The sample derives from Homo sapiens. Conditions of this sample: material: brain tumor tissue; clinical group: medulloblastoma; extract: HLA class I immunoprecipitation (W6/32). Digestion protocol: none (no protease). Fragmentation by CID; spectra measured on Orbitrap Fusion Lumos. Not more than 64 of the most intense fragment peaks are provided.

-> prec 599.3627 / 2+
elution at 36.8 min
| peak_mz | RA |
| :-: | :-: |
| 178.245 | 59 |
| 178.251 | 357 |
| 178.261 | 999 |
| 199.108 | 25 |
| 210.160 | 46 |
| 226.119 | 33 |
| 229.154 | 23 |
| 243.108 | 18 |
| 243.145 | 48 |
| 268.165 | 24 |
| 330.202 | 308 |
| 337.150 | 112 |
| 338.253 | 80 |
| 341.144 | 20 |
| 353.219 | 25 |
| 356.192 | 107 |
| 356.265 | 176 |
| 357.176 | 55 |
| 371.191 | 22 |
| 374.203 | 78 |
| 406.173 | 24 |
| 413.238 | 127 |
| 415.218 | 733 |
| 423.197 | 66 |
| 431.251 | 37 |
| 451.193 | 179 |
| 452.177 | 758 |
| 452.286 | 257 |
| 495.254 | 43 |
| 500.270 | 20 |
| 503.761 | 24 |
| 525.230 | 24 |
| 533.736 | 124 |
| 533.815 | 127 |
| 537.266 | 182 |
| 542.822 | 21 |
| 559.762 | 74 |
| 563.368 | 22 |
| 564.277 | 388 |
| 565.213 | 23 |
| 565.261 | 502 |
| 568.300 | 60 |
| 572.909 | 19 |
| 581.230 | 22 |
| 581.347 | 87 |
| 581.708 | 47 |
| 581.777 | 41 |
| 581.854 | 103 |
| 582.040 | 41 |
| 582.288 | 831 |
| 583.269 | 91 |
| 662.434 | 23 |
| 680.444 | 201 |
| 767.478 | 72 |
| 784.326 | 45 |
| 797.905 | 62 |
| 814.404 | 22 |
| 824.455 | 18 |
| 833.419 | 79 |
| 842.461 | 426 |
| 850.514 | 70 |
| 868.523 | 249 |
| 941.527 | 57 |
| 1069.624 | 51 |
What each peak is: {"y_8": 842.461, "y_3": 330.202, "b_8": 868.523, "b_6": 680.444, "b_3": 356.265, "y_4-H2O": 413.238, "b_10(2+)": 533.815, "b_3-H2O": 338.253, "b_7": 767.478, "b_8-H2O": 850.514, "y_9": 941.527, "y_10": 1069.624, "y_4": 431.251, "b_6-H2O": 662.434, "b_5-H2O": 563.368, "y_5-H2O": 500.270, "y_8-H2O": 824.455}
Candidate sequences:
1. KKVPQVSTPTL (prob. 99%)
Mods: none
Intensity explained: 23%
Bond coverage: 7 of 10
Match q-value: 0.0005
From protein: Albumin (ALB, P02768)
Position in protein: 437-447
Protein's organism: Homo sapiens
Precursor neutral mass: 1196.711 Da